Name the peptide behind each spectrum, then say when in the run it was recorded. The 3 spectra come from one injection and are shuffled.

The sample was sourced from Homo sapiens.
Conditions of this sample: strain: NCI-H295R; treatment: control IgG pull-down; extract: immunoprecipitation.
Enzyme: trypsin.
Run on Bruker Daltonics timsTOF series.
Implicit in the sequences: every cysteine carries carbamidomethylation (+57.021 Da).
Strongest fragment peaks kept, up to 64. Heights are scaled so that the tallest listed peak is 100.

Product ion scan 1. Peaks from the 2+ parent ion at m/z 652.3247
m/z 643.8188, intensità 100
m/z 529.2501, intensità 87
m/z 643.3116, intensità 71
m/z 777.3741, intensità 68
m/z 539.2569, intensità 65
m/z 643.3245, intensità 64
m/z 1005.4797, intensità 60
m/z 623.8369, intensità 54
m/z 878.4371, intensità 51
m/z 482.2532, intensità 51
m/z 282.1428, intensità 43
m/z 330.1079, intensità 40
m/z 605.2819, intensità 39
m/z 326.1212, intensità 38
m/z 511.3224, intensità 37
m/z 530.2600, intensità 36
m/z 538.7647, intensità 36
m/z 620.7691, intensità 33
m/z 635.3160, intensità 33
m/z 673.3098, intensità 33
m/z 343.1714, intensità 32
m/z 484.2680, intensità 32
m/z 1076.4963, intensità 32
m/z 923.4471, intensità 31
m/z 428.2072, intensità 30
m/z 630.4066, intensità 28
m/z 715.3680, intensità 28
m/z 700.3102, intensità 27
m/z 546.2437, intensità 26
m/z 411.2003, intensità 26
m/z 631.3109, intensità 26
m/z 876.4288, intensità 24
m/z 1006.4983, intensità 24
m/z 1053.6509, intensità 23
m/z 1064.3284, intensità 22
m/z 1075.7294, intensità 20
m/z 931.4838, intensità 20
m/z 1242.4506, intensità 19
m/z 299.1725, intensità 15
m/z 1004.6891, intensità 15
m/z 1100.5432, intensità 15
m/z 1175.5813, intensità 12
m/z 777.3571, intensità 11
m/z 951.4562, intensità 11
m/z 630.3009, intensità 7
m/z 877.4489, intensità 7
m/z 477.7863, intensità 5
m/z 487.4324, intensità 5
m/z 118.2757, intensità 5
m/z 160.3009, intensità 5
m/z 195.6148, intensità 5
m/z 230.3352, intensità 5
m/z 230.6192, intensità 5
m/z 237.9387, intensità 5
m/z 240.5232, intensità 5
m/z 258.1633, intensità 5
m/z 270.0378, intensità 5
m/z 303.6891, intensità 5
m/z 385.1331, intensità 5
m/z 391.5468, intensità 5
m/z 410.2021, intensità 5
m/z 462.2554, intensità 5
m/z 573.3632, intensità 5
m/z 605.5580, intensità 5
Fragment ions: {"y5": 529.2501, "y6 +T": 630.3009, "y7 +F": 777.3741, "y8 +V": 876.4288, "y9 +E": 1005.4797, "y10²⁺ +A": 538.7647, "y11 +V": 1175.5813, "b3 +QVA": 299.1725, "b4 +E": 428.2072, "y10-NH3²⁺": 530.2600, "b3-NH3": 282.1428, "b4-H2O": 410.2021, "b9-H2O": 951.4562, "precursor-H2O²⁺": 643.3245, "precursor-NH3²⁺": 643.8188}
Peptide call: QVAEVFTGHMGK 99%
tR = 17.3 min

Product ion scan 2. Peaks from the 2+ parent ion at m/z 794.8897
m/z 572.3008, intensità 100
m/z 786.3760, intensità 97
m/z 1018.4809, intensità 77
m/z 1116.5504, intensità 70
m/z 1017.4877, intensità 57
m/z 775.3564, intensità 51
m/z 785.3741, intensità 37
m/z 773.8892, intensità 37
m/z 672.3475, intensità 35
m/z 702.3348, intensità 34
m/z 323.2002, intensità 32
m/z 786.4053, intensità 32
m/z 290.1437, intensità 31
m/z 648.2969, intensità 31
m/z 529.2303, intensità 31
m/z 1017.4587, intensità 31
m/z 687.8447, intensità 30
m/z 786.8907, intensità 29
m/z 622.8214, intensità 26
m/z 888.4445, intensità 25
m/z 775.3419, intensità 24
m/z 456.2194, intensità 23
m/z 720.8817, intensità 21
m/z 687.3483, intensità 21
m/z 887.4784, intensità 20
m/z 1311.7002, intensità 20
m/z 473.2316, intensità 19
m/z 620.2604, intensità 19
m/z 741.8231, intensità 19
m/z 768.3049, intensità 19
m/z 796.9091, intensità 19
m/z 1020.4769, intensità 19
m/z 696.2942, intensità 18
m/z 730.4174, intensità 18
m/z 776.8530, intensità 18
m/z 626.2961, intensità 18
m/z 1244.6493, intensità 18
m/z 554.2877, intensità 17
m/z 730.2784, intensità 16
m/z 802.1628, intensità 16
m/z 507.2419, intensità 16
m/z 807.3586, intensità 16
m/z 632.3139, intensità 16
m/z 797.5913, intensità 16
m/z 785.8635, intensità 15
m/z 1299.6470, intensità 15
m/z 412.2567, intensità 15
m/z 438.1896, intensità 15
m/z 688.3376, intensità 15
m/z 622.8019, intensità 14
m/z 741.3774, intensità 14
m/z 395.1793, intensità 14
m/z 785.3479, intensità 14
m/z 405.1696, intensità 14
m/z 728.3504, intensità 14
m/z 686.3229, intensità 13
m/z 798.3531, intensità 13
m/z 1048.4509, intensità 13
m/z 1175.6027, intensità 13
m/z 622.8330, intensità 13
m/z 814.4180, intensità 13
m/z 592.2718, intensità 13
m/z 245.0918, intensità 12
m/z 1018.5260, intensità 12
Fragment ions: {"y2 +DR": 290.1437, "y3 +N(+0.98)": 405.1696, "y6 +QEL": 775.3564, "y7 +L": 888.4445, "y8 +E": 1017.4877, "y9 +V": 1116.5504, "y10 +K": 1244.6493, "y10²⁺": 622.8330, "y11²⁺ +E": 687.3483, "b4": 473.2316, "b5 +V": 572.3008, "b7 +EL": 814.4180, "b11": 1299.6470, "b5-H2O": 554.2877, "precursor-NH3²⁺": 786.3760, "y11²⁺ 13C": 687.8447}
Peptide call: TNEKVELQELN(+0.98)DR 95%
tR = 17.1 min

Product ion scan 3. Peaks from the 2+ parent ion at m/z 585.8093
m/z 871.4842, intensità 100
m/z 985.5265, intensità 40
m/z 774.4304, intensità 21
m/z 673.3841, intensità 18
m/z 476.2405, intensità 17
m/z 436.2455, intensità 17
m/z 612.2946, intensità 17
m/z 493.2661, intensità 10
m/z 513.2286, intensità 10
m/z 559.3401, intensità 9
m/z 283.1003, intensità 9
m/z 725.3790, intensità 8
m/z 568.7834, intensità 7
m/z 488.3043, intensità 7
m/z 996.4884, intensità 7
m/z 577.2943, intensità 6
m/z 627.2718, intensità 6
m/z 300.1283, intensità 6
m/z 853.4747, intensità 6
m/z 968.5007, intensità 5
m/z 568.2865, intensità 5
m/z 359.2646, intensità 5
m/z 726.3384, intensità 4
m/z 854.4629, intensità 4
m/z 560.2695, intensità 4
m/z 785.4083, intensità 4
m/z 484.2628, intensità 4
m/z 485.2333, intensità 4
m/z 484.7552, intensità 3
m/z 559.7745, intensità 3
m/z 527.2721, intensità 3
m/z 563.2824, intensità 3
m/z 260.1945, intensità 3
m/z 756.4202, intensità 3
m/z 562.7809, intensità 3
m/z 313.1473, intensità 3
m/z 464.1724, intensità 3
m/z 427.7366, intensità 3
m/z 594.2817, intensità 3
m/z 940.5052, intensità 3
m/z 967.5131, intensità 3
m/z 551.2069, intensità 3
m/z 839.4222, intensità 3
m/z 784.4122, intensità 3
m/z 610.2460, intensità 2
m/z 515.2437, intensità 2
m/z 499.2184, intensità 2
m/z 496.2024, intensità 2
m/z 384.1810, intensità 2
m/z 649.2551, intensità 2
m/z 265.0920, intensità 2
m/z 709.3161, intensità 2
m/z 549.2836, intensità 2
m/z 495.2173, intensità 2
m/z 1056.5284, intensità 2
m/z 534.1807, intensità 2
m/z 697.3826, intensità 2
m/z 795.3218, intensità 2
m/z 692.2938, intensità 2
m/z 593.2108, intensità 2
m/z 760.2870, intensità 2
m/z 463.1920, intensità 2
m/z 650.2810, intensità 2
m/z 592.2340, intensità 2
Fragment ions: {"y2 +LK": 260.1945, "y3 +V": 359.2646, "y4 +E": 488.3043, "y5 +A": 559.3401, "y6 +N": 673.3841, "y7 +T": 774.4304, "y8 +P": 871.4842, "y8²⁺": 436.2455, "y9 +N": 985.5265, "y9²⁺": 493.2661, "b3 +GQN": 300.1283, "y7-H2O": 756.4202, "y8-H2O": 853.4747, "y8-NH3": 854.4629, "y8-NH3²⁺": 427.7366, "y9-H2O": 967.5131, "y9-NH3": 968.5007, "y9-H2O²⁺": 484.2628, "y9-NH3²⁺": 484.7552, "b3-NH3": 283.1003, "b8-NH3": 795.3218, "precursor-NH3²⁺": 577.2943, "int. NPT": 313.1473, "int. PTNAE": 513.2286, "int. PTNAEV": 612.2946}
Peptide call: GQNPTNAEVLK 99%
tR = 17.4 min